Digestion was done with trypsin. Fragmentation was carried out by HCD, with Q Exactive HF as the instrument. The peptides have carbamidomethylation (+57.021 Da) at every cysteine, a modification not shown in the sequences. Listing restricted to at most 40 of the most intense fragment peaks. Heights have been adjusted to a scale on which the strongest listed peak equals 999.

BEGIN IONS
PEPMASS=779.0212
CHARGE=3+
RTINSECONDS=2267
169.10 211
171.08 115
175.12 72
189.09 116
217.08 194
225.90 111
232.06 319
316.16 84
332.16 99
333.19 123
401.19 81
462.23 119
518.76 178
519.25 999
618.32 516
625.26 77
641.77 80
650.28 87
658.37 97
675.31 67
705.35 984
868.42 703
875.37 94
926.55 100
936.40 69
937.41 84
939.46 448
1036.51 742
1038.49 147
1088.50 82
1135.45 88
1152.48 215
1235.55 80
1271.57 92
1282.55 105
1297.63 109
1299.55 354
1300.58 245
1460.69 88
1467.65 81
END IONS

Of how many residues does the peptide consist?
The peptide has 20 residues.

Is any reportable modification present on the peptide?
Yes, modified as follows: oxidation on M5.

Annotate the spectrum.
175.12	y(1)
333.19	y(3)
462.23	y(4)
519.25	y(5)
618.32	y(6)
705.35	y(7)
868.42	y(8)
939.46	y(9)
1036.51	y(10)
518.76	y(10) 2+
1297.63	y(12)
1460.69	y(13)
217.08	b(2)
875.37	b(7)
1152.48	b(9)
1299.55	b(10)
650.28	b(10) 2+
1467.65	b(12)
937.41	b(16) 2+
316.16	y(3)-NH3
1135.45	b(9)-NH3
1235.55	b(10)-CH4SO
641.77	b(10)-NH3 2+
189.09	a(2)
169.10	int(PA)
332.16	int(PAY)

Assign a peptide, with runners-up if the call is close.
TDNFM[Oxidation]LHYNFPAYSVGETGR [0.99]

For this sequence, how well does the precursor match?
The calculated m/z is 779.0198, so the error is +1.8 ppm.

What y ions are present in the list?
y1, y3, y4, y5, y6, y7, y8, y9, y10, y12 and y13.

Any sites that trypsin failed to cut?
None.